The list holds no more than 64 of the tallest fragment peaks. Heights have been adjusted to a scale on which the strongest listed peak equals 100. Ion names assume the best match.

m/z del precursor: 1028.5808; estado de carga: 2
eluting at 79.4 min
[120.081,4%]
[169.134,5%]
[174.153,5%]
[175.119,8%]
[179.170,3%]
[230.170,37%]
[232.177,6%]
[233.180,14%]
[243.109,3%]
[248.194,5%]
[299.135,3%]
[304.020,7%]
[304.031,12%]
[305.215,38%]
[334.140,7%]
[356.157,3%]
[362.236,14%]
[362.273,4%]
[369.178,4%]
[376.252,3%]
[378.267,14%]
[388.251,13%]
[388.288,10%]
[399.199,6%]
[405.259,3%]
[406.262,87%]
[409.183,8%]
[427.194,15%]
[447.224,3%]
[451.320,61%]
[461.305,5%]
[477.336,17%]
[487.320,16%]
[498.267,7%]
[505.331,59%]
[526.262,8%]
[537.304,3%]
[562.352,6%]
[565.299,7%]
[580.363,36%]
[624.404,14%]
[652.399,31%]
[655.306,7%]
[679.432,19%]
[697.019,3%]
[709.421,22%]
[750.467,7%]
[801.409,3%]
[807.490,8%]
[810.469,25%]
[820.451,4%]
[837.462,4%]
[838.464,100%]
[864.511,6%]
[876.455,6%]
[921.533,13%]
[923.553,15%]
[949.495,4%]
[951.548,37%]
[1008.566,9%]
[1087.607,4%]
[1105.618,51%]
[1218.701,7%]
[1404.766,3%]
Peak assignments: {"y(1)": 451.320, "y(2)": 580.363, "y(3)": 679.432, "y(4)": 750.467, "y(5)": 807.490, "y(6)": 864.511, "y(7)": 921.533, "y(8)": 1008.566, "y(9)": 1105.618, "y(10)": 1218.701, "y(12)": 1404.766, "b(1)": 406.262, "b(2)": 505.331, "b(3)": 652.399, "b(4)": 709.421, "b(5)": 838.464, "b(6)": 951.548, "y(2)-H2O": 562.352, "y(9)-H2O": 1087.607, "b(2)-H2O": 487.320, "b(5)-H2O": 820.451, "a(1)": 378.267, "a(2)": 477.336, "a(3)": 624.404, "a(5)": 810.469, "a(6)": 923.553, "GGGA internal": 243.109, "PSGG internal": 299.135, "FGE internal": 334.140, "PSGGG internal": 356.157, "PSGGGA internal": 427.194, "FGEL internal": 447.224, "Imm-F": 120.081, "tag ion": 305.215}
Leading candidate: (tmtpro)-TVFGELPSGGGAVEK(tmtpro), firm, 99%
Mods: a TMTpro tag on the N-terminus and a TMTpro tag on K15
Formula: C80[13C]14H152N18[15N]4O28
Theoretical neutral mass: 2055.1498 Da
Error: -1.3 ppm
Share of listed intensity explained: 77%
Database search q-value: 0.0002
Protein's organism: Rattus norvegicus
Measured neutral mass: 2055.147 Da

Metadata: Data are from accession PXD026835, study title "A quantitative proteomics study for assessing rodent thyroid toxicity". Species: Rattus norvegicus. The sample: strain: Wistar (RjHan:WI), male; material: liver; fraction: 1. The protease used was trypsin. The fragmentation method was HCD, and the measurements were made on Q Exactive HF.